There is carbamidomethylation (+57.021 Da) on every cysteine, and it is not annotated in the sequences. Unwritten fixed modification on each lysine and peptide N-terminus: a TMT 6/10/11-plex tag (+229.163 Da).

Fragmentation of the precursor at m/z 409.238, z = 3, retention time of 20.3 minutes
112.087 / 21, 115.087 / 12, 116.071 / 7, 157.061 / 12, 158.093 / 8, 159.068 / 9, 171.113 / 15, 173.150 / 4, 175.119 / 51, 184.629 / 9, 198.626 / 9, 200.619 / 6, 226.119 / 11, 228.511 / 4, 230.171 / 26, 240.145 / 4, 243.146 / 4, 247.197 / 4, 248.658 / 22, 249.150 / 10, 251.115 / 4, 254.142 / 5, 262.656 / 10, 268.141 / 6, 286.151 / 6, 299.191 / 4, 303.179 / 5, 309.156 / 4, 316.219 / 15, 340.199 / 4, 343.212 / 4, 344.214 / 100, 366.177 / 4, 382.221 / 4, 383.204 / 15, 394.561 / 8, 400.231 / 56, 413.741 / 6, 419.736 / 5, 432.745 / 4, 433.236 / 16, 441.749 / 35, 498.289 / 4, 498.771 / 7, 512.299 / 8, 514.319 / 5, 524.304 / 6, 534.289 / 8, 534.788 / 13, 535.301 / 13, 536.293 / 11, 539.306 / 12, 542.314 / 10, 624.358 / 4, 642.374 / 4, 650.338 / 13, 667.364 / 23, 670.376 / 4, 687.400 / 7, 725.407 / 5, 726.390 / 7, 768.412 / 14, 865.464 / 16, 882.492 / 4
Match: NPTQRPQR
Confidence: secure, 99%
PTMs: only the fixed ones; Molecular formula: C48[13C]4H89N18[15N]O15; Matched intensity: 63%; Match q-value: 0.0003; Protein: Small ribosomal subunit protein eS10A (RPS10A, Q08745); Observed mass: 1224.692 Da
Identified fragments:
112.087 / 21 (immonium R-NH3), 115.087 / 12 (unknown), 116.071 / 7 (unknown), 157.061 / 12 (unknown), 158.093 / 8 (y1-NH3), 159.068 / 9 (unknown), 171.113 / 15 (unknown), 173.150 / 4 (unknown), 175.119 / 51 (y1), 184.629 / 9 (unknown), 198.626 / 9 (unknown), 200.619 / 6 (y3(2+)), 226.119 / 11 (internal PQ), 228.511 / 4 (unknown), 230.171 / 26 (intact tag), 240.145 / 4 (unknown), 243.146 / 4 (unknown), 247.197 / 4 (unknown), 248.658 / 22 (unknown), 249.150 / 10 (unknown), 251.115 / 4 (unknown), 254.142 / 5 (unknown), 262.656 / 10 (unknown), 268.141 / 6 (unknown), 286.151 / 6 (y2-NH3), 299.191 / 4 (unknown), 303.179 / 5 (y2), 309.156 / 4 (unknown), 316.219 / 15 (a1), 340.199 / 4 (unknown), 343.212 / 4 (unknown), 344.214 / 100 (b1), 366.177 / 4 (unknown), 382.221 / 4 (y3-H2O), 383.204 / 15 (y3-NH3), 394.561 / 8 (unknown), 400.231 / 56 (y3), 413.741 / 6 (b5(2+)), 419.736 / 5 (unknown), 432.745 / 4 (y7-H2O(2+)), 433.236 / 16 (y7-NH3(2+)), 441.749 / 35 (y7(2+)), 498.289 / 4 (unknown), 498.771 / 7 (unknown), 512.299 / 8 (unknown), 514.319 / 5 (a3), 524.304 / 6 (b3-H2O), 534.289 / 8 (unknown), 534.788 / 13 (unknown), 535.301 / 13 (unknown), 536.293 / 11 (unknown), 539.306 / 12 (y4-NH3), 542.314 / 10 (b3), 624.358 / 4 (unknown), 642.374 / 4 (a4), 650.338 / 13 (unknown), 667.364 / 23 (y5-NH3), 670.376 / 4 (b4), 687.400 / 7 (unknown), 725.407 / 5 (unknown), 726.390 / 7 (unknown), 768.412 / 14 (y6-NH3), 865.464 / 16 (y7-NH3), 882.492 / 4 (y7)

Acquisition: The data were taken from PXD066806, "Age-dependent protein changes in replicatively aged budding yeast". Source organism: Saccharomyces cerevisiae. Sample details: strain: BY4743 (diploid); material: isolated nuclei. The digest was prepared with trypsin. Note that the instrument was Q Exactive.